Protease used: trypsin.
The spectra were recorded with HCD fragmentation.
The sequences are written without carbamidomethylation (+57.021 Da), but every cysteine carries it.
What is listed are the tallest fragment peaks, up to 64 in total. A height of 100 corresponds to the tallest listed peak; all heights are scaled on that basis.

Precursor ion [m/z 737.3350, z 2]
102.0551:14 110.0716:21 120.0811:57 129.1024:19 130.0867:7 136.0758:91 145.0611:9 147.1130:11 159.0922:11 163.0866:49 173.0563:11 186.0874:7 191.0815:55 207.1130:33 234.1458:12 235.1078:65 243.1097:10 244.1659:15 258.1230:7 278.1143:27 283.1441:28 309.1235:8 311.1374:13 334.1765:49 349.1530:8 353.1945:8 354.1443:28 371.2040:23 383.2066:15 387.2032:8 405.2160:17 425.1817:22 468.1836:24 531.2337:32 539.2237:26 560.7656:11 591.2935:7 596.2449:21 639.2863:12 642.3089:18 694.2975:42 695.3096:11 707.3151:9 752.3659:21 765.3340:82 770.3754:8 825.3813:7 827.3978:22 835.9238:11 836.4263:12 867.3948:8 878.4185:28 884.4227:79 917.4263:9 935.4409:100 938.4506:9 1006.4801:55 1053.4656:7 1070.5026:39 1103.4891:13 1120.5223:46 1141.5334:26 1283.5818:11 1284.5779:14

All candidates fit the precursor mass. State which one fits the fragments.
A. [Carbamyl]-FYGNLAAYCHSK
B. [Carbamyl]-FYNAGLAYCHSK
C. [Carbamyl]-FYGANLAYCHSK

The answer is B. b and y ions that find a matching peak: 11 for A, 17 for B and 13 for C.

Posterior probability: 99%
Peak labels: y1 = 147.1130; y2 = 234.1458; y3 = 371.2040; y4 = 531.2337; y5 = 694.2975; y6 = 765.3340; y7 = 878.4185; y8 = 935.4409; y9 = 1006.4801; y10 = 1120.5223; y10^2 = 560.7656; y11 = 1283.5818; b1 = 191.0815; b2 = 354.1443; b3 = 468.1836; b4 = 539.2237; b5 = 596.2449; y1-18 = 129.1024; y1-17 = 130.0867; y3-18 = 353.1945; y8-18 = 917.4263; y10-17 = 1103.4891; a1 = 163.0866; internal-NA = 186.0874; internal-AY-28 = 207.1130; internal-AY = 235.1078; internal-NAG = 243.1097; internal-YN = 278.1143; internal-YNA = 349.1530; internal-GLAY = 405.2160; immonium H = 110.0716; immonium F = 120.0811; immonium Y = 136.0758; y11 M+1 = 1284.5779